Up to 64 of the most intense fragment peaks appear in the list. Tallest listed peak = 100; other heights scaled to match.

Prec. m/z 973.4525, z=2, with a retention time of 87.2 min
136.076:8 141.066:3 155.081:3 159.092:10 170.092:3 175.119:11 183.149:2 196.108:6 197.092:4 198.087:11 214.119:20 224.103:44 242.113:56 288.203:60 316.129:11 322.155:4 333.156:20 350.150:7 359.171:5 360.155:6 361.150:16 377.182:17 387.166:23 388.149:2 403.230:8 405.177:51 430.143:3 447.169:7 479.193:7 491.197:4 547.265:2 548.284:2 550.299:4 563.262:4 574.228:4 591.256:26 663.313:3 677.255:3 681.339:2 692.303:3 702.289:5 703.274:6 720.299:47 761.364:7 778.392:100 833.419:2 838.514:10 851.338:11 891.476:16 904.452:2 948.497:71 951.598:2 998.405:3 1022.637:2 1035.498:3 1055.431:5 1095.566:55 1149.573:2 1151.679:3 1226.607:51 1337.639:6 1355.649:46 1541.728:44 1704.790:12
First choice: (+26)-NTYWEMFGLPMFDLR [85%]
Mods: an acetaldehyde adduct on the N-terminus; Precursor error: +0.1 ppm; Intensity explained: 89%; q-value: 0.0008; Measured neutral mass: 1944.890 Da; Order taken from the database: none
Assigned peaks:
mz,ion
175.119,y1 +R
288.203,y2 +L
403.230,y3 +D
550.299,y4 +F
681.339,y5 +M
778.392,y6 +P
891.476,y7 +L
948.497,y8 +G
1095.566,y9 +F
548.284,y9++
1226.607,y10 +M
1355.649,y11 +E
1541.728,y12 +W
1704.790,y13 +Y
141.066,b1 +(+26)-N
242.113,b2 +T
405.177,b3 +Y
591.256,b4 +W
720.299,b5 +E
851.338,b6 +M
998.405,b7 +F
1055.431,b8 +G
761.364,y6-NH3
1337.639,y11-H2O
224.103,b2-H2O
387.166,b3-H2O
388.149,b3-NH3
574.228,b4-NH3
702.289,b5-H2O
703.274,b5-NH3
214.119,a2
377.182,a3
563.262,a4
692.303,a5
316.129,internal-WE
322.155,internal-YW-CO
350.150,internal-YW
447.169,internal-WEM
479.193,internal-YWE
491.197,internal-PMFD
136.076,immonium Y
159.092,immonium W

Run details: The origin of the sample is Cupriavidus necator H16. The sample: strain: H16 (DSM 428); genome: GCA_000009285.2; material: whole cells; setting: chemostat steady state; medium: minimal medium, ammonium limitation (fructose carbon source); dilution rate: 0.25 per hour. Digestion was done with trypsin. For these measurements the instrument was Q Exactive HF and fragmentation was done by HCD.